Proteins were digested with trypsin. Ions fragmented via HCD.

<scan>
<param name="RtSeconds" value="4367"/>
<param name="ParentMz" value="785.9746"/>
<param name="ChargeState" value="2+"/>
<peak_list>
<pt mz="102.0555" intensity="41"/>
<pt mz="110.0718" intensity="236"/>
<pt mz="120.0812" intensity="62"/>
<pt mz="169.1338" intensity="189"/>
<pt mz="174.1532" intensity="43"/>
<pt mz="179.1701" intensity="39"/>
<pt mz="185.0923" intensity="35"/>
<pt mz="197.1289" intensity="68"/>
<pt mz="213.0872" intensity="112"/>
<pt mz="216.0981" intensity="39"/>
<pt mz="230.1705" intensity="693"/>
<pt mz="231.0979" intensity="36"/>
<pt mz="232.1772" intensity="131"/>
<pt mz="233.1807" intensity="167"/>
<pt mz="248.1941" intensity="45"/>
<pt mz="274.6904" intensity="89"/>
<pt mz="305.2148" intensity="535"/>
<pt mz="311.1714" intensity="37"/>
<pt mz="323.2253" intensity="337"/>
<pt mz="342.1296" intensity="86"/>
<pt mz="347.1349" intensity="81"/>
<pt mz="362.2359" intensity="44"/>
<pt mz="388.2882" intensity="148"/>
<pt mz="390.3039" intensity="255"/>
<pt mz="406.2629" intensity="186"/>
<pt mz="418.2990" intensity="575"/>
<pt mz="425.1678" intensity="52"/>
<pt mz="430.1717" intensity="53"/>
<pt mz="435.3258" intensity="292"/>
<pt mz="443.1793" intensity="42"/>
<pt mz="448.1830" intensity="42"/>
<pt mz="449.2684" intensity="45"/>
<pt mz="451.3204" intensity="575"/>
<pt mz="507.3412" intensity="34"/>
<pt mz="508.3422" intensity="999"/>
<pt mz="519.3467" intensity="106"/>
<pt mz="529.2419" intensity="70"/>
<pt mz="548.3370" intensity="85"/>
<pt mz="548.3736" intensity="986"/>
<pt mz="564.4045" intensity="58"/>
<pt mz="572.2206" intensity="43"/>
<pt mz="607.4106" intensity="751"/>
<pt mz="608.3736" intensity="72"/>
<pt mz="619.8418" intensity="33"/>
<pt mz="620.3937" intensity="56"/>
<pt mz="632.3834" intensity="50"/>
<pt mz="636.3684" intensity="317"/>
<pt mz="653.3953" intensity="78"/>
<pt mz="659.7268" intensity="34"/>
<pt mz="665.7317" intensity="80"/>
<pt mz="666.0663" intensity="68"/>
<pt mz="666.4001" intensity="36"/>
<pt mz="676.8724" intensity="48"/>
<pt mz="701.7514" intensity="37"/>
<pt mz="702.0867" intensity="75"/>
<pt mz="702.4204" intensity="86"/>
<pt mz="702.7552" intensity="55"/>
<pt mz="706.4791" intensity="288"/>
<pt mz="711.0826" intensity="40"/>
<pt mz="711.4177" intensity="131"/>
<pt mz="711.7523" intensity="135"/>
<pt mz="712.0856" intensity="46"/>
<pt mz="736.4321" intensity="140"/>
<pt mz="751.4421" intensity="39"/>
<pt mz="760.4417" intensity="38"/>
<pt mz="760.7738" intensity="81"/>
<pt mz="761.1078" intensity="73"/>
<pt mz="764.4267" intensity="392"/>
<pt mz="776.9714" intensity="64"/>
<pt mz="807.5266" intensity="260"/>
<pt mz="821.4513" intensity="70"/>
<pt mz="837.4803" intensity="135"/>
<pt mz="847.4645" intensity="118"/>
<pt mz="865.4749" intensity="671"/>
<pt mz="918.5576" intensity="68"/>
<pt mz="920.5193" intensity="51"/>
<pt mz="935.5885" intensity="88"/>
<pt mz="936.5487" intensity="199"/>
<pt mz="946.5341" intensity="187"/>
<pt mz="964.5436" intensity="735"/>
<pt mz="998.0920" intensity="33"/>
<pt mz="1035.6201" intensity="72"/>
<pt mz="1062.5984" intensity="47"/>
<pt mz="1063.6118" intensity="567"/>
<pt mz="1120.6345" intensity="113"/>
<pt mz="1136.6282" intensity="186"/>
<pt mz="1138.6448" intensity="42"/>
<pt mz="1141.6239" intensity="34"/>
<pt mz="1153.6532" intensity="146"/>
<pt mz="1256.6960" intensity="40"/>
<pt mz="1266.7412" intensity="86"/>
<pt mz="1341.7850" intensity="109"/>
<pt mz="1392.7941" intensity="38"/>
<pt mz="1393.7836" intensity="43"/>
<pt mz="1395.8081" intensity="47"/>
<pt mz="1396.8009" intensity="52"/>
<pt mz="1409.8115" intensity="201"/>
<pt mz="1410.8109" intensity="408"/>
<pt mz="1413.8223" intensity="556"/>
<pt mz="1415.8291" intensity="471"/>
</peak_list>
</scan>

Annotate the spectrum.
451.32 -> y1 +K(tmtpro), 508.34 -> y2 +G, 607.41 -> y3 +V, 706.48 -> y4 +V, 807.53 -> y5 +T, 935.59 -> y6 +Q, 1153.65 -> y7 +W(diox), 418.30 -> b1 +(tmtpro)-L, 636.37 -> b2 +W(diox), 764.43 -> b3 +Q, 865.47 -> b4 +T, 964.54 -> b5 +V, 1063.61 -> b6 +V, 1120.63 -> b7 +G, 918.56 -> y6-NH3, 1136.63 -> y7-NH3, 847.46 -> b4-H2O, 946.53 -> b5-H2O, 390.30 -> a1, 608.37 -> a2, 736.43 -> a3, 837.48 -> a4, 936.55 -> a5, 1035.62 -> a6, 776.97 -> parent-H2O++, 347.13 -> W(diox)Q internal, 430.17 -> W(diox)QT-H2O internal, 448.18 -> W(diox)QT internal, 305.21 -> intact tag

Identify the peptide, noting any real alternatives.
1. (tmtpro)-LW(diox)QTVVGK(tmtpro): fairly high